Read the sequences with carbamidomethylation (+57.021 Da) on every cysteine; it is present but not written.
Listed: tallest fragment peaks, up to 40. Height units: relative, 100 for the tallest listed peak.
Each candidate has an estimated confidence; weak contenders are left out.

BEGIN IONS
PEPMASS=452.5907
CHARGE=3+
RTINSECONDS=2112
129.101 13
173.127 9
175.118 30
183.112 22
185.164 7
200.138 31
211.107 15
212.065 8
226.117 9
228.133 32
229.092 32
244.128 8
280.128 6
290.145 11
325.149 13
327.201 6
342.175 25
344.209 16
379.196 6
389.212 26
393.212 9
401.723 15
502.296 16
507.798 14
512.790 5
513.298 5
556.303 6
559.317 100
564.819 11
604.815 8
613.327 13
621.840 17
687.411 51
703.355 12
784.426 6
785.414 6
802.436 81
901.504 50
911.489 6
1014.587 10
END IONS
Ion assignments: 175.118 (y1 +R) | 290.145 (y2 +D) | 389.212 (y3 +V) | 502.296 (y4 +L) | 559.317 (y5 +G) | 687.411 (y6 +K) | 344.209 (y6^2) | 802.436 (y7 +D) | 401.723 (y7^2) | 901.504 (y8 +V) | 1014.587 (y9 +L) | 507.798 (y9^2) | 564.819 (y10^2 +N) | 621.840 (y11^2 +N) | 228.133 (b2 +LN) | 342.175 (b3 +N) | 784.426 (y7-H2O) | 785.414 (y7-NH3) | 393.212 (y7-NH3^2) | 556.303 (y10-NH3^2) | 613.327 (y11-NH3^2) | 211.107 (b2-NH3) | 325.149 (b3-NH3) | 200.138 (a2) | 229.092 (internal NN) | 244.128 (internal DK) | 327.201 (internal NLV)
Candidates:
1) LNNLVDKGLVDR | 0.99
Chemical formula: C58H102N18O19 | Monoisotopic mass: 1354.7569 Da | Cleavages seen: 11 of 11

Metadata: Proteolysis was carried out with trypsin. Spectra were recorded on Orbitrap Fusion Lumos using HCD fragmentation.